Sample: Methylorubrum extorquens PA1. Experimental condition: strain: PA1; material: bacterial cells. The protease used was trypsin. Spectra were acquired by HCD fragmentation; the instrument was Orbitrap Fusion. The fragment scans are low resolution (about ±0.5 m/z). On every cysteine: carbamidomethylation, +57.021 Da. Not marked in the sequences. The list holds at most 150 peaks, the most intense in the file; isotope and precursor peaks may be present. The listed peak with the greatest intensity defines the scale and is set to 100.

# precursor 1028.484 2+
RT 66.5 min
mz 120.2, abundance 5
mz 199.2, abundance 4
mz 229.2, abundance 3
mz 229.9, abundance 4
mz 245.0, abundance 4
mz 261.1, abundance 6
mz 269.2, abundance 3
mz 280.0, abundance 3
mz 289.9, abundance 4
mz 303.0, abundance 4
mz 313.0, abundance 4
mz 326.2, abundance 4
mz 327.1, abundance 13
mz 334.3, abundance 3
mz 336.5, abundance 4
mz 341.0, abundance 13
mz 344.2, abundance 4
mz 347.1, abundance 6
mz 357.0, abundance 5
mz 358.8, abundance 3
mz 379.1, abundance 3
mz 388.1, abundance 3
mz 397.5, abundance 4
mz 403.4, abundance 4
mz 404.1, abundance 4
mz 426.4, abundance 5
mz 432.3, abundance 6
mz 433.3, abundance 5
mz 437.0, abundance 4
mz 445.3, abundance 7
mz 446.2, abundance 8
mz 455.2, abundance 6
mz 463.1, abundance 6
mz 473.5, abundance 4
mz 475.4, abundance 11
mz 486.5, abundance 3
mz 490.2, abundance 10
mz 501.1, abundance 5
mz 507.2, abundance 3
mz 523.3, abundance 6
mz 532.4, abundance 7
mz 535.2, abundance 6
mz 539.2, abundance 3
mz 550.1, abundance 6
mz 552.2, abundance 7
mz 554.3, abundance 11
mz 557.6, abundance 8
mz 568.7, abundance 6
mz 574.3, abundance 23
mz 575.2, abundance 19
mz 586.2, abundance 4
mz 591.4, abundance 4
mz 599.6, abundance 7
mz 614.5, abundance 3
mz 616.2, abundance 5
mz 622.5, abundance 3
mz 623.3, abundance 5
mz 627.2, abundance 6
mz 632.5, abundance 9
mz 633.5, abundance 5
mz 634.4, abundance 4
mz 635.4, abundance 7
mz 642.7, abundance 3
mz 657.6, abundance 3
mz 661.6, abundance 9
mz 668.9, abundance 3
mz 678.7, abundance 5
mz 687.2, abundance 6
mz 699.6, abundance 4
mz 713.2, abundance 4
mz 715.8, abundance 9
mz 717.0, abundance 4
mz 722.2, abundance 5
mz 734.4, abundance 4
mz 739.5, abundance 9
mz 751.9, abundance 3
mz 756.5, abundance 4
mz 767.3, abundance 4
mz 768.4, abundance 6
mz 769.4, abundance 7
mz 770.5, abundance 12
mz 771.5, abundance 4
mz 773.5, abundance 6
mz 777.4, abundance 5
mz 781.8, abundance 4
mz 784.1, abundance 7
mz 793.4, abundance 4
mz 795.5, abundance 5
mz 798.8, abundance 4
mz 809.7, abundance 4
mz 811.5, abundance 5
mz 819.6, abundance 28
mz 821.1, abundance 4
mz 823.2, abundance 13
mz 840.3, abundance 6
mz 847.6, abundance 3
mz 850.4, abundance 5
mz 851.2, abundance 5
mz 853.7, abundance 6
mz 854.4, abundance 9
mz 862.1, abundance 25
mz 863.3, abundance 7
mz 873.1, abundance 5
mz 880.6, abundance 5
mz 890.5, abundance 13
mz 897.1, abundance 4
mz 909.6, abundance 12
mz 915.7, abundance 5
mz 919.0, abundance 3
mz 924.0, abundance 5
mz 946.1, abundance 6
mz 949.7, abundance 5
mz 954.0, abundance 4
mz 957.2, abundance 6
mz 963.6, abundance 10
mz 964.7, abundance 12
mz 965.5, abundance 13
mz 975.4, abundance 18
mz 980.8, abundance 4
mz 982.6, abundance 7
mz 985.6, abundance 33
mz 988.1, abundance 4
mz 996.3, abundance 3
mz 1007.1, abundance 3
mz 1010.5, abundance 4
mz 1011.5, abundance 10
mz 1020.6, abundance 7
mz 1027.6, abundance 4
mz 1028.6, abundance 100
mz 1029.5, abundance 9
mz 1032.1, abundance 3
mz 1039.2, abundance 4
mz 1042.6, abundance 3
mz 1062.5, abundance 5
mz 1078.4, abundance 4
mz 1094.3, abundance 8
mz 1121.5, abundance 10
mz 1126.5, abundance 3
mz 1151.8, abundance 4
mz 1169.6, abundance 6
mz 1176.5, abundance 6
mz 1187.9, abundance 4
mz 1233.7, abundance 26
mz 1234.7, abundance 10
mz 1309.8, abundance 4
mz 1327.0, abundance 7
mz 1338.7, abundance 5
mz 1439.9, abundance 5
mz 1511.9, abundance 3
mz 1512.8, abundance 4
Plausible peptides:
* YGLPNDYPM(ox)VAPNYAAQR (almost certain, 99%)
Mods: oxidation on M9 | Elemental formula: C92H134N24O28S | Monoisotopic mass: 2054.9520 Da | Backbone bonds with an ion: 6 of 17 | From protein: MucR family transcriptional regulator (BK022_02285, A0A1S1PA01) | Organism: Methylorubrum extorquens | Measured neutral mass: 2054.953 Da
Peaks accounted for: 334.3 -> b3; 445.3 -> y4; 819.6 -> y7; 823.2 -> b7; 862.1 -> y15(2+); 890.5 -> y8; 1233.7 -> y11; 1234.7 -> y11 isotope; 1511.9 -> y13